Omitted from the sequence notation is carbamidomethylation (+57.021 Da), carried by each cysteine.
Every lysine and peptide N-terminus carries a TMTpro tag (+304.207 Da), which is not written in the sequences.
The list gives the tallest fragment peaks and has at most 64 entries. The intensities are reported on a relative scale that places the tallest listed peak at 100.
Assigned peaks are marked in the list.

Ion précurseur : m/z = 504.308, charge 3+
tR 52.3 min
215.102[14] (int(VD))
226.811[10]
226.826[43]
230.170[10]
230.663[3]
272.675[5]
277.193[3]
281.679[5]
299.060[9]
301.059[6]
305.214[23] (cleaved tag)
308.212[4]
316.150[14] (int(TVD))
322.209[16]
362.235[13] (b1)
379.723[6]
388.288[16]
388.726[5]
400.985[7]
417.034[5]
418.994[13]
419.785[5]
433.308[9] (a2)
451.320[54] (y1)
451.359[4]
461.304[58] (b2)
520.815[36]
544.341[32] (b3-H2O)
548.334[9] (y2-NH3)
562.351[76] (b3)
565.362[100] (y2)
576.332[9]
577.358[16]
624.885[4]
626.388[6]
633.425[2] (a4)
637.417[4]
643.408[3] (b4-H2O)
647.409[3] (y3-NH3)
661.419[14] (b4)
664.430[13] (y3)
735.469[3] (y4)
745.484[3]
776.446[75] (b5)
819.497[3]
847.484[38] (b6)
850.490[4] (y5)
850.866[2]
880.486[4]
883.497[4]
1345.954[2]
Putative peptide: GVTVDAVNK [firm]
Chemical formula: C54[13C]14H117N13[15N]4O20
Calculated monoisotopic mass: 1509.9012 Da
Intensity explained: 68%
Backbone bonds with an ion: 8 of 8
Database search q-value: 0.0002
Source protein: Mvk protein (mvk, Q6MMJ8)
Taxon: Bdellovibrio bacteriovorus

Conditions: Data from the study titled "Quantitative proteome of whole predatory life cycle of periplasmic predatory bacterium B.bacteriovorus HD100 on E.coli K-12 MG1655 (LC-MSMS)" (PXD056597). The material is from Bdellovibrio bacteriovorus HD100. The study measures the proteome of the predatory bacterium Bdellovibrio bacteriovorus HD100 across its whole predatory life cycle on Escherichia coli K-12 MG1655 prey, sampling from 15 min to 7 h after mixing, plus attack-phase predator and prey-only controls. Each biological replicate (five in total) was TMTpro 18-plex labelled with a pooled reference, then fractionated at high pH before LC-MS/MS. Sample details: strain: HD100 and K-12 MG1655; material: cell pellet; genotype: wild type; medium: Ca/HEPES buffer. Protein cleavage by trypsin. Spectra from Orbitrap Fusion Lumos.